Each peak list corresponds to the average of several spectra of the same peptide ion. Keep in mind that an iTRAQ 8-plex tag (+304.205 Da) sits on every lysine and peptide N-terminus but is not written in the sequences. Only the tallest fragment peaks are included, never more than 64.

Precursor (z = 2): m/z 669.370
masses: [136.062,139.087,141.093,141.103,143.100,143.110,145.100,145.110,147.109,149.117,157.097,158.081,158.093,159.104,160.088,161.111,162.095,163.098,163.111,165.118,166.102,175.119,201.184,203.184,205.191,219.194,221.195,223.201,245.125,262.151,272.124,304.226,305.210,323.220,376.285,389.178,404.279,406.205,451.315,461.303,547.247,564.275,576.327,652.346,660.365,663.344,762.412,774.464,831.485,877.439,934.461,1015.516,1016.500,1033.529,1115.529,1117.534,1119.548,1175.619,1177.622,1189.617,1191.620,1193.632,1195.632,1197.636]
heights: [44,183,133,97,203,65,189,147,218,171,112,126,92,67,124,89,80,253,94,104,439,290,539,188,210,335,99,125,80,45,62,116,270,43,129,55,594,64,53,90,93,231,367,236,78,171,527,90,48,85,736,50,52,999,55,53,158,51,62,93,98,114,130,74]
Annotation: {"y10": 934.461, "b1": 404.279, "y8": 762.412, "b3": 576.327, "y1": 175.119, "cleaved tag": 305.210, "y6": 564.275, "y7": 663.344, "a1": 376.285, "y6-NH3": 547.247, "y1-NH3": 158.093, "b5": 774.464, "b2": 461.303, "y9": 877.439, "y2-NH3": 245.125, "p-H2O++": 660.365, "y4": 406.205, "int. GDV": 272.124, "y4-NH3": 389.178, "b6": 831.485, "y2": 262.151}
ID: VGDVVGTGSSR, probability 0.99
Modified residues: only the fixed ones
Monoisotopic mass: 1336.7253 Da
Intensity explained: 38%
Cleavages seen: 9 of 10
Protein match: Aconitate hydratase B (acnB, P36683)
Position in protein: 236-246
Species: Escherichia coli

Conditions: Biological source: Escherichia coli. Fragmentation by HCD.